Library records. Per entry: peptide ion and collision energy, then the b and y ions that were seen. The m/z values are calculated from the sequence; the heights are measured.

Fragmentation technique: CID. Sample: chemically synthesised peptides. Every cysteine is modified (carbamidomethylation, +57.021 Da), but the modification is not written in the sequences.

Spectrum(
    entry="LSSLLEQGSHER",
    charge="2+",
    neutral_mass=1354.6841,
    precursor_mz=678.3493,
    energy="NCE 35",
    msms=[
    (201.123, 0.01, "b2"),
    (288.155, 0.03, "b3"),
    (304.162, 0.06, "y2"),
    (357.170, 0.01, "y6^2+"),
    (401.239, 0.07, "b4"),
    (421.691, 0.01, "y7^2+"),
    (441.220, 0.08, "y3"),
    (478.233, 0.08, "y8^2+"),
    (514.324, 0.04, "b5"),
    (528.253, 0.10, "y4"),
    (534.775, 0.10, "y9^2+"),
    (578.291, 1.00, "y10^2+"),
    (585.274, 0.33, "y5"),
    (591.293, 0.01, "b11^2+"),
    (621.807, 0.17, "y11^2+"),
    (643.366, 0.04, "b6"),
    (713.333, 0.35, "y6"),
    (771.425, 0.03, "b7"),
    (828.446, 0.02, "b8"),
    (842.375, 0.57, "y7"),
    (915.478, 0.01, "b9"),
    (955.459, 0.34, "y8"),
    (1052.537, 0.06, "b10"),
    (1068.543, 0.04, "y9"),
    (1155.575, 0.07, "y10"),
    (1181.580, 0.08, "b11"),
    (1242.607, 0.01, "y11")
]
)

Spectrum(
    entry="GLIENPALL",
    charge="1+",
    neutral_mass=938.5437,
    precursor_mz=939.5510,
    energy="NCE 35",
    msms=[
    (284.197, 0.01, "b3"),
    (316.223, 0.01, "y3"),
    (413.239, 0.20, "b4"),
    (413.276, 0.20, "y4"),
    (527.282, 0.08, "b5"),
    (527.319, 0.08, "y5"),
    (624.335, 0.02, "b6"),
    (656.361, 0.03, "y6"),
    (695.372, 0.18, "b7"),
    (769.445, 0.02, "y7"),
    (808.456, 1.00, "b8")
]
)

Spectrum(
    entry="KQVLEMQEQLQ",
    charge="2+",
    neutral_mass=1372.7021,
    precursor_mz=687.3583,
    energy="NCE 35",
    msms=[
    (257.161, 0.03, "b2"),
    (260.160, 0.08, "y2"),
    (299.682, 0.02, "b5^2+"),
    (356.229, 0.06, "b3"),
    (365.202, 0.02, "b6^2+"),
    (388.219, 0.02, "y3"),
    (429.231, 0.03, "b7^2+"),
    (469.313, 0.05, "b4"),
    (517.262, 0.12, "y4"),
    (557.782, 0.26, "b9^2+"),
    (598.356, 0.17, "b5"),
    (614.324, 0.56, "b10^2+"),
    (645.320, 0.11, "y5"),
    (729.396, 0.04, "b6"),
    (776.361, 0.03, "y6"),
    (857.455, 0.12, "b7"),
    (905.403, 0.05, "y7"),
    (986.498, 0.09, "b8"),
    (1018.487, 0.02, "y8"),
    (1114.556, 0.11, "b9"),
    (1117.556, 0.02, "y9"),
    (1227.640, 1.00, "b10"),
    (1245.614, 0.02, "y10")
]
)